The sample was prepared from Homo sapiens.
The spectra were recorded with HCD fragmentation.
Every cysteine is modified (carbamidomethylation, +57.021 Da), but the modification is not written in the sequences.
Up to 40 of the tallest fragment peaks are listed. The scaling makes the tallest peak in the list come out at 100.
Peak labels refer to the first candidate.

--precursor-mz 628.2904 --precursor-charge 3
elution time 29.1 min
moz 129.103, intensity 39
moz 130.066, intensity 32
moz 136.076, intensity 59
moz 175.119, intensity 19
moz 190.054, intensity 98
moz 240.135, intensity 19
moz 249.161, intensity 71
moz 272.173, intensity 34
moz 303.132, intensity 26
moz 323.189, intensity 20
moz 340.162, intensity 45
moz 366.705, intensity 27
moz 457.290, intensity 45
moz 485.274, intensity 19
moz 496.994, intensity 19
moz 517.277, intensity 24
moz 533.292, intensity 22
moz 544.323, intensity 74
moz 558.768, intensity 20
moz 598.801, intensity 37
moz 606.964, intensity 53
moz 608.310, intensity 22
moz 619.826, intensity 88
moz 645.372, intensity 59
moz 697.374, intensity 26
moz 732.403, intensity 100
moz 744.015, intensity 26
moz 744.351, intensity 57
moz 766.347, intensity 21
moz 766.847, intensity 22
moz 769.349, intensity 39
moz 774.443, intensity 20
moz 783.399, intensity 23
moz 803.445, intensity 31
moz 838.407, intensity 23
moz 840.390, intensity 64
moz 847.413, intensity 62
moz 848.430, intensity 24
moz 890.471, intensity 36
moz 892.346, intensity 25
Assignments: {"175.119": "y1 +R", "272.173": "y2 +P", "457.290": "y4 +GK", "544.323": "y5 +S", "645.372": "y6 +T", "323.189": "y6²⁺", "732.403": "y7 +S", "366.705": "y7²⁺", "803.445": "y8 +A", "890.471": "y9 +S", "847.413": "y16²⁺", "190.054": "b1 +[+42.0106]-M[+15.9949]", "892.346": "b7", "838.407": "y16-H2O²⁺", "606.964": "precursor-CH4SO³⁺"}
Proposed sequence: [+42.0106]-M[+15.9949]ESDKGWTSASTSGKPR [confident]
Modified residues: acetylation on the N-terminus and oxidation on M1
Monoisotopic mass: 1881.8527 Da
Error: -1.8 ppm
Backbone bonds with an ion: 10 of 16
Protein's organism: Homo sapiens